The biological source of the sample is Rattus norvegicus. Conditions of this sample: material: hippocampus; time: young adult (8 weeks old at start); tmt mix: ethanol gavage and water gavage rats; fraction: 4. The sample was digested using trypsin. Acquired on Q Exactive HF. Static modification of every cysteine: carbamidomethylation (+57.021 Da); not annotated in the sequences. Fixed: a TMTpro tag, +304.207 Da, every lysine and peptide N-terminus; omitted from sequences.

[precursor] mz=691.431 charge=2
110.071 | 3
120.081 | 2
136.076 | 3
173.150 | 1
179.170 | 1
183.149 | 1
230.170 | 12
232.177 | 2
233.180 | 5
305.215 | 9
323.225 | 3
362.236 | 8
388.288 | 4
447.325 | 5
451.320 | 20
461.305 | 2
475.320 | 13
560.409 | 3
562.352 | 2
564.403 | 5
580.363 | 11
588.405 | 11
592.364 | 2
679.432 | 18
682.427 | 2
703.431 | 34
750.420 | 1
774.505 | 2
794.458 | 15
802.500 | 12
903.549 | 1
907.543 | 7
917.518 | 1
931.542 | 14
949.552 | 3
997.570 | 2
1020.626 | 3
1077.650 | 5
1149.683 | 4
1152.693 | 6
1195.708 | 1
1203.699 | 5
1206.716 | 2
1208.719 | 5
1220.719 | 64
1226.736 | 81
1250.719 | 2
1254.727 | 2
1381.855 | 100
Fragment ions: 451.32 = y1, 580.36 = y2, 679.43 = y3, 794.46 = y4, 907.54 = y5, 1020.63 = y6, 362.24 = b1, 475.32 = b2, 588.41 = b3, 703.43 = b4, 802.50 = b5, 931.54 = b6, 562.35 = y2-H2O, 447.33 = a2, 560.41 = a3, 774.51 = a5, 903.55 = a6, 682.43 = precursor-H2O++, 1381.86 = precursor, 305.22 = intact tag
Peptide call: GLLDVEK
ID confidence: moderate
Other candidates: GLIDVEK [very low]
Neutral mass: 1380.847 Da